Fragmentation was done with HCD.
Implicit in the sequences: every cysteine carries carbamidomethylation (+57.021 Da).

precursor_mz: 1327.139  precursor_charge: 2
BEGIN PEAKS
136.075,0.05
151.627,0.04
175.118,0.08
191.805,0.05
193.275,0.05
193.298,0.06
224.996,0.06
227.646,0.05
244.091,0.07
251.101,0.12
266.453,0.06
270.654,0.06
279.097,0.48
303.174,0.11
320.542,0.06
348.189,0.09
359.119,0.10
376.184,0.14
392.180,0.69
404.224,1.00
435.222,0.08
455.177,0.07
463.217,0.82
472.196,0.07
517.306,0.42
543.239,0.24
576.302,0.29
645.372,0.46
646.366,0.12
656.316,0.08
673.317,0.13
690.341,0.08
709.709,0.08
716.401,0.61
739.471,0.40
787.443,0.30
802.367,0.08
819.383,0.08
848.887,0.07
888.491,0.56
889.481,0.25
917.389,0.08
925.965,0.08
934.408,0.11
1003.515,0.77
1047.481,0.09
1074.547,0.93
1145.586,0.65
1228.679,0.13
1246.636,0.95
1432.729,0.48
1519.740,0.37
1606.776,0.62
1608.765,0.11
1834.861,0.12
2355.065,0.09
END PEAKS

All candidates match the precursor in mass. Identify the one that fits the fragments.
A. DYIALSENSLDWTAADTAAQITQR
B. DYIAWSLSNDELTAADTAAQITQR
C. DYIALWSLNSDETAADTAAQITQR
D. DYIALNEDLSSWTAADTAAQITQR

It's D: DYIALNEDLSSWTAADTAAQITQR. b and y ions matched: 17 for A, 15 for B, 16 for C and 24 for D.

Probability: 99%
Fragment annotation:
136.08: immonium Y
175.12: y1
244.09: int(NE)
251.10: a2
279.10: b2
303.17: y2
348.19: int(YIA)
359.12: int(NED)
392.18: b3
404.22: y3
435.22: a4
463.22: b4
517.31: y4
576.30: b5
645.37: y5
673.32: b6-NH3
690.34: b6
716.40: y6
787.44: y7
802.37: b7-NH3
819.38: b7
888.49: y8
917.39: b8-NH3
934.41: b8
1003.52: y9
1047.48: b9
1074.55: y10
1145.59: y11
1246.64: y12
1432.73: y13
1519.74: y14
1606.78: y15
1834.86: y17